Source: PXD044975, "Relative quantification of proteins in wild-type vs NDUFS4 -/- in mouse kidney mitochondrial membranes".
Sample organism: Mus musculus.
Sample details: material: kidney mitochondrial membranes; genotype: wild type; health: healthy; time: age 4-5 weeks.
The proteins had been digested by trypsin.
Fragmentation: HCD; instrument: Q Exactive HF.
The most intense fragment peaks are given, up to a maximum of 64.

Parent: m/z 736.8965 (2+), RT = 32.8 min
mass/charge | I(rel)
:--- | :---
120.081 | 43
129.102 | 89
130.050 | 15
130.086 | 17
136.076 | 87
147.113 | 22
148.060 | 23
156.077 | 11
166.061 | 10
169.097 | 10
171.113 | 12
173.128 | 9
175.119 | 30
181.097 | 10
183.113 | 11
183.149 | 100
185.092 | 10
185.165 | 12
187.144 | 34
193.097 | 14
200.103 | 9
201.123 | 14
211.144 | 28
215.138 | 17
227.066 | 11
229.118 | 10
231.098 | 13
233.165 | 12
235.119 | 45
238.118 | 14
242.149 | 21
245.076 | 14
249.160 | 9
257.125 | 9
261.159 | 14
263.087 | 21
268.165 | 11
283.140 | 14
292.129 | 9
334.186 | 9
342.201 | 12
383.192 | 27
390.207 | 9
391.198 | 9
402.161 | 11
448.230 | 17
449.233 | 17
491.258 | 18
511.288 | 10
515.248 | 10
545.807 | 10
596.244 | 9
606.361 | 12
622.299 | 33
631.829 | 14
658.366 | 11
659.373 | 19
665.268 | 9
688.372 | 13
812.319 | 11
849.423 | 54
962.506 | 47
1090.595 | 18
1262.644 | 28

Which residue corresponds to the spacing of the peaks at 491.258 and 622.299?
The gap amounts to 131.041; the matching residue is methionine (M) at residue mass 131.040.

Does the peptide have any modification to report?
None.

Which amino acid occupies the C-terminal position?
Arginine [R].

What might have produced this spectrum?
PIGDKLNIMTAGSR
Chance of being right: 0.99
Competing matches: none

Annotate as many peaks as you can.
175.12,y1
183.15,a2
211.14,b2
268.17,b3
383.19,b4
390.21,y4
491.26,y5
511.29,b5
545.81,y10²⁺
606.36,b6-H2O
622.30,y6
631.83,y12²⁺
688.37,y13²⁺
849.42,y8
962.51,y9
1090.60,y10
1262.64,y12

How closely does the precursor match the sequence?
We calculate m/z 736.8981, so the error is -2.2 ppm.

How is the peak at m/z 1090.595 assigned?
The peak at m/z 1090.595 belongs to y10, i.e. the last 10 residues (KLNIMTAGSR), charge 1+.

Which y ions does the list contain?
y1, y4, y5, y6, y8, y9, y10, y12 and y13.

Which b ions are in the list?
b2, b3, b4 and b5.